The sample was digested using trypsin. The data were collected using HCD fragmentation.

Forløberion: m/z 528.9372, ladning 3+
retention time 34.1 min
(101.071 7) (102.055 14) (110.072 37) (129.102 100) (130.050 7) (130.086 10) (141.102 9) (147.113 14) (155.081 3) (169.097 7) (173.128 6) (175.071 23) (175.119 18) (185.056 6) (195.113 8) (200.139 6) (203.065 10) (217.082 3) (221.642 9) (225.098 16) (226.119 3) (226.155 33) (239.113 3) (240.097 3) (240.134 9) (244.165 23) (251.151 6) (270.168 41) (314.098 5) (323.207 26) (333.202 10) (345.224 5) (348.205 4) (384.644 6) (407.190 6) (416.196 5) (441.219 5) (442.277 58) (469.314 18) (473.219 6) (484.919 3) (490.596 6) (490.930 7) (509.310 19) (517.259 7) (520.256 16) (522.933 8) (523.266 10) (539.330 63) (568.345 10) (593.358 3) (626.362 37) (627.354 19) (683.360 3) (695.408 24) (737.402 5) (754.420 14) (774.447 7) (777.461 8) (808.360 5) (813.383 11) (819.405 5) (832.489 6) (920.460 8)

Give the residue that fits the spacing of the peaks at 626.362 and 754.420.
The match is glutamine (Q): gap 128.058, residue mass 128.059.

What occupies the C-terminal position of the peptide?
Arginine, R.

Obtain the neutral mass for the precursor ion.
1583.790 Da; that is (m/z − 1.00728) times 3.

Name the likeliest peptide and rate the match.
DSEKNKEQSPPGLR [near certain]

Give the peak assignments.
m/z 175.119: y1
m/z 345.224: y3
m/z 442.277: y4
m/z 221.642: y4++
m/z 539.330: y5
m/z 270.168: y5++
m/z 626.362: y6
m/z 754.420: y7
m/z 627.354: y11++
m/z 490.596: y13+++
m/z 203.065: b2
m/z 416.196: b7++
m/z 683.360: y12-NH3++
m/z 185.056: b2-H2O
m/z 314.098: b3-H2O
m/z 407.190: b7-H2O++
m/z 175.071: a2
m/z 522.933: prec-H2O+++
m/z 523.266: prec-NH3+++
m/z 101.071: imm. Q
m/z 102.055: imm. E
m/z 490.930: y13+++ 13C